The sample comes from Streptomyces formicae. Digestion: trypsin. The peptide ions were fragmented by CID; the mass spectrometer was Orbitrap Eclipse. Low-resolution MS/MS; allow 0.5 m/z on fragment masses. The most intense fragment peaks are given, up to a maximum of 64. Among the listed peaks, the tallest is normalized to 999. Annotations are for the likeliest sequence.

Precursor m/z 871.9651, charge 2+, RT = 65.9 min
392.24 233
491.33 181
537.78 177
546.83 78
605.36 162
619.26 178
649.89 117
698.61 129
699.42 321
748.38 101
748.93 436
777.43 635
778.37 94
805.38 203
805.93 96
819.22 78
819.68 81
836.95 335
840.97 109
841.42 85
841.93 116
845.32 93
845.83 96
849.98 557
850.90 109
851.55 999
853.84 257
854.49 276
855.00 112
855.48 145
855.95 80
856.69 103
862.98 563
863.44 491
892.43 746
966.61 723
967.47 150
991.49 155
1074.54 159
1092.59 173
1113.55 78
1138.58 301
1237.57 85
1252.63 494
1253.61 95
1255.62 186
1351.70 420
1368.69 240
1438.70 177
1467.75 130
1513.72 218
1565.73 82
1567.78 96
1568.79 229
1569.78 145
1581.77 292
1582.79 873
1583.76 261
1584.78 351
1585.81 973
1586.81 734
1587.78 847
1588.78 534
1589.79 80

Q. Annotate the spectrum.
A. y7 = 851.55, y8 +D = 966.61, y10 +GD = 1138.58, y11 +N = 1252.63, y12 +V = 1351.70, b1 +(tmtpro)-S = 392.24, b2 +V = 491.33, b3 +N = 605.36, b5 +GD = 777.43, b6 +D = 892.43, b7 +V = 991.49, b8 +T = 1092.59, b8^2+ = 546.83, b9 +Y = 1255.62, b10 +I = 1368.69, b11 +V = 1467.75, b12 +T = 1568.79, b8-H2O = 1074.54, b9-H2O = 1237.57, prec-H2O^2+ = 862.98, b5 isotope = 778.37, y8 isotope = 967.47, y11 isotope = 1253.61, b12 isotope = 1569.78

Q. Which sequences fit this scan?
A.
1. (tmtpro)-SVNGDDVTYIVTR, 99%

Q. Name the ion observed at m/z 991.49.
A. The annotation at m/z 991.49 is b7, which stands for the first 7 residues (SVNGDDV), charge 1+.

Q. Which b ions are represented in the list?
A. b1, b2, b3, b5, b6, b7, b8, b9, b10, b11 and b12.

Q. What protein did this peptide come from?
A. FO synthase (KY5_3501c, A0A291Q9Z5), residues 529 to 541.

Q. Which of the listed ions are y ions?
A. y7, y8, y10, y11 and y12.